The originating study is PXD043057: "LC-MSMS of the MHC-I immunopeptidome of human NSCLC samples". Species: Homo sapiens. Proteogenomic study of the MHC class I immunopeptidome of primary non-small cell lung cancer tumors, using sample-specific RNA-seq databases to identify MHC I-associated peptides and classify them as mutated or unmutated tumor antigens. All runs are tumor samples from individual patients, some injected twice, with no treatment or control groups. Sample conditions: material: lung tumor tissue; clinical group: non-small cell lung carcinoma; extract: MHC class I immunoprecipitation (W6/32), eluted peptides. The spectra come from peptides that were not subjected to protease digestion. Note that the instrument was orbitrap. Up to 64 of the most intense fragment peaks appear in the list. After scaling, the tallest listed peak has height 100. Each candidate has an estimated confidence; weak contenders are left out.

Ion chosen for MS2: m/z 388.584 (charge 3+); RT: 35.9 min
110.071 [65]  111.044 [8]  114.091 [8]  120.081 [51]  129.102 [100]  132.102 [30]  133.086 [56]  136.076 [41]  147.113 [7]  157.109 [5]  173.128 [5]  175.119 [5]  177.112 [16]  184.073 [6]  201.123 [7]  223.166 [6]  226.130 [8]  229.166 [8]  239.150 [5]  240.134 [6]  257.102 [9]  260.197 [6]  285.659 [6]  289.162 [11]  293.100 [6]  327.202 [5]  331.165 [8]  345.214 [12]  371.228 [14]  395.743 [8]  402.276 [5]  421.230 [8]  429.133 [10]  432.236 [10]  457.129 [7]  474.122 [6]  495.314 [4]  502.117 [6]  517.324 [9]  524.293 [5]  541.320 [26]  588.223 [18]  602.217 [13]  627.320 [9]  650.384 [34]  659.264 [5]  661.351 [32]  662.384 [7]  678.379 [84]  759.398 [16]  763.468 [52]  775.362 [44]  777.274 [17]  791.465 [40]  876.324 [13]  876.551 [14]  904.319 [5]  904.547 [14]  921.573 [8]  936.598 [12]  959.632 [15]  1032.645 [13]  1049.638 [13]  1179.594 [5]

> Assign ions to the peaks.
| m/z | ion |
|---|---|
| 110.071 | imm(H) |
| 114.091 | y1-H2O+ |
| 132.102 | y1+ |
| 157.109 | b2++ |
| 260.197 | y2+ |
| 495.314 | y8-H2O++ |
| 524.293 | b4-NH3+ |
| 541.320 | b4+ |
| 650.384 | a5+ |
| 661.351 | b5-NH3+ |
| 678.379 | b5+ |
| 763.468 | a6+ |
| 791.465 | b6+ |
| 876.551 | a7+ |
| 904.547 | b7+ |
| 1032.645 | b8+ |

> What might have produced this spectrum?
RRVEHILKL
Probability: 99%

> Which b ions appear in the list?
b2, b4, b5, b6, b7 and b8.

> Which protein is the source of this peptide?
Disabled homolog 2-interacting protein (DAB2IP, Q5VWQ8), residues 209 to 217.